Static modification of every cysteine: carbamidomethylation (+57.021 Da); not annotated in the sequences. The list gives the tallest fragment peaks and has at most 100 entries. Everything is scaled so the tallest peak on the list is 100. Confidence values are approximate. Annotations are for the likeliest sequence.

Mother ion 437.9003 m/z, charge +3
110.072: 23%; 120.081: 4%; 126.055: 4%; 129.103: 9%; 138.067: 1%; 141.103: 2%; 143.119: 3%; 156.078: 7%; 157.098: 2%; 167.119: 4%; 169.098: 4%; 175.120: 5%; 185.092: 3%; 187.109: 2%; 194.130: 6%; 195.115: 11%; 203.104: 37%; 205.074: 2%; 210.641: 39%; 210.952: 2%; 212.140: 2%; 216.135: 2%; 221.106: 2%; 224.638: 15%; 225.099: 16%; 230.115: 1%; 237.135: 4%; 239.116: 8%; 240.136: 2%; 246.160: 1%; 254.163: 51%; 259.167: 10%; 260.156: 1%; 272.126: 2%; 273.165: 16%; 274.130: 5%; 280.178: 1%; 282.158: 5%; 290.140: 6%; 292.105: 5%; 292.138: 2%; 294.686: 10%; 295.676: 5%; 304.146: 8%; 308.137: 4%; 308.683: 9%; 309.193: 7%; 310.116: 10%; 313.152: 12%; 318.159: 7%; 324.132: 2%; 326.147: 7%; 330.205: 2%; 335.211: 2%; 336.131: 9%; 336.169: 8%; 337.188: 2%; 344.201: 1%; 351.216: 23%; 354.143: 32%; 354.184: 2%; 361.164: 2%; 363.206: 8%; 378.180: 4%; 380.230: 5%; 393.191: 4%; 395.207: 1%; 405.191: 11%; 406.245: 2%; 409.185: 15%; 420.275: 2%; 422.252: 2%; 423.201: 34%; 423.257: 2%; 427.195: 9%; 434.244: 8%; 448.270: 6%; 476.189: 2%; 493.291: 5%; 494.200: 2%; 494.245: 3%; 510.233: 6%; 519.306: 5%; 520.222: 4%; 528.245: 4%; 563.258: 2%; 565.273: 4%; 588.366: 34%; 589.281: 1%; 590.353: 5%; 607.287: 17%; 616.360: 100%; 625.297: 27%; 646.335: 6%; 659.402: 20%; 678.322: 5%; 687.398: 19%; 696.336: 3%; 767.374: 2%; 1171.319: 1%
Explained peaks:
immonium H: 110.072
int(PA-28): 141.103
int(PP-28): 167.119
int(PA): 169.098
y2-18: 185.092
int(PP): 195.115
y2: 203.104
int(TH-18): 221.106
b4^2: 224.638
int(HS): 225.099
b2-17: 237.135
int(TH): 239.116
int(PAA): 240.136
b2: 254.163
y3-18: 272.126
b5^2: 273.165
y6-18^2: 304.146
int(THS-18): 308.137
b6^2: 308.683
y6^2: 313.152
int(PTH-18): 318.159
int(THS): 326.147
int(PTH): 336.169
int(PPAA): 337.188
b7^2: 344.201
b3: 351.216
int(PPPA): 363.206
y4-18: 409.185
a4: 420.275
int(PTHS): 423.201
y4: 427.195
b9-18^2: 434.244
b4: 448.270
y5-18: 510.233
y5: 528.245
a6: 588.366
y6-18: 607.287
b6: 616.360
y6: 625.297
a7: 659.402
y7-18: 678.322
b7: 687.398
y7: 696.336
y8: 767.374
Potential peptides:
1. PRPPPAAPTHSPS, 0.99
Intensity explained: 68%; Backbone bonds with an ion: 9 of 12; Protein: Copine-5 (CPNE5, Q9HCH3); Protein positions: 565-577; Taxon: Homo sapiens; Neutral mass: 1310.679 Da; Order taken from the database: P1-R2, H10-S11, P12-S13

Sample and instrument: The sample is from Homo sapiens. Tandem mass spectra were obtained by HCD.